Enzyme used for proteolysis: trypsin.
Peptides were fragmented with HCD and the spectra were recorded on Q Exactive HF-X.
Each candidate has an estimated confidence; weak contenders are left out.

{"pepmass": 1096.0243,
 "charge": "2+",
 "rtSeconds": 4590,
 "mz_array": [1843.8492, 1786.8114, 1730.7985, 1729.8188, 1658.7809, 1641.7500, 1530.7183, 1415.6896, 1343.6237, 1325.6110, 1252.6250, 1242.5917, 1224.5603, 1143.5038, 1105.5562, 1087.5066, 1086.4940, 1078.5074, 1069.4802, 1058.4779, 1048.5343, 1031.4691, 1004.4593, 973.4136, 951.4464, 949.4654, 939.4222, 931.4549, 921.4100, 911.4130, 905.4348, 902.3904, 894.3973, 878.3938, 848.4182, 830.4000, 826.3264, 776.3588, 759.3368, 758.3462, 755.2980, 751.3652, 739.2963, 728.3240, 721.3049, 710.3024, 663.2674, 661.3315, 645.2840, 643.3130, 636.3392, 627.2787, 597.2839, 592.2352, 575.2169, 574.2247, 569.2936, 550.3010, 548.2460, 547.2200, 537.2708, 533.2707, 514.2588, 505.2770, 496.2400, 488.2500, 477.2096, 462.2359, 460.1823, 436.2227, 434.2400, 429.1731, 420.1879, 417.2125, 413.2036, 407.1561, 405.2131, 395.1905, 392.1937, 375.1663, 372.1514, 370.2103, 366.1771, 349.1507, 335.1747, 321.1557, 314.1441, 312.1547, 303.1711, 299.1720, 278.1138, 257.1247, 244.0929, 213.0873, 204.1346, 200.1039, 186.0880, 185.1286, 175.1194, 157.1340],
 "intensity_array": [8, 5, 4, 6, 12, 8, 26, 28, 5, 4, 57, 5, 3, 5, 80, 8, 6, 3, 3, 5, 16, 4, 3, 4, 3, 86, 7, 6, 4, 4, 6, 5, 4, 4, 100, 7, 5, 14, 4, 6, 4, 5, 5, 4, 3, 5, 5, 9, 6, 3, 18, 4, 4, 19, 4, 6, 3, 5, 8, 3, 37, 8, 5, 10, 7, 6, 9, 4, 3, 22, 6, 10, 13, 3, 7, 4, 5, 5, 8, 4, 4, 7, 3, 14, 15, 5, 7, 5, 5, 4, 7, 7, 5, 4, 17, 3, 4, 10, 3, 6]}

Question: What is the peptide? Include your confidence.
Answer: IAYGGAQDYFGVTPDVTTMGK (confidence 99%)

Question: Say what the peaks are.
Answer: 204.13 -> y2+, 335.17 -> y3+, 436.22 -> y4+, 537.27 -> y5+, 636.34 -> y6+, 751.37 -> y7+, 848.42 -> y8+, 949.47 -> y9+, 1048.53 -> y10+, 1105.56 -> y11+, 1252.63 -> y12+, 1415.69 -> y13+, 1530.72 -> y14+, 1658.78 -> y15+, 1729.82 -> y16+, 1843.85 -> y18+, 185.13 -> b2+, 405.21 -> b4+, 462.24 -> b5+, 533.27 -> b6+, 661.33 -> b7+, 776.36 -> b8+, 939.42 -> b9+, 1086.49 -> b10+, 1143.50 -> b11+, 1343.62 -> b13+, 931.45 -> y9-H2O+, 1641.75 -> y15-NH3+, 758.35 -> b8-H2O+, 759.34 -> b8-NH3+, 921.41 -> b9-H2O+, 1224.56 -> b12-H2O+, 1325.61 -> b13-H2O+, 157.13 -> a2+, 434.24 -> a5+, 505.28 -> a6+, 1087.51 -> p-NH3++, 186.09 -> int GGA, 200.10 -> int AQ, 213.09 -> int PD, 244.09 -> int QD, 257.12 -> int GAQ, 278.11 -> int YGG, 312.15 -> int PDV, 314.14 -> int GGAQ, 349.15 -> int AYGG, 372.15 -> int GAQD, 407.16 -> int QDY, 413.20 -> int VTPD

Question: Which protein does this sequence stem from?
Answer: glutamate-1-semialdehyde 2,1-aminomutase (GSA, D7G5Q0), residues 302 to 322.

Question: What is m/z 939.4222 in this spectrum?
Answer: Peak m/z 939.4222 -> b9+: the first 9 residues (IAYGGAQDY), charge 1+.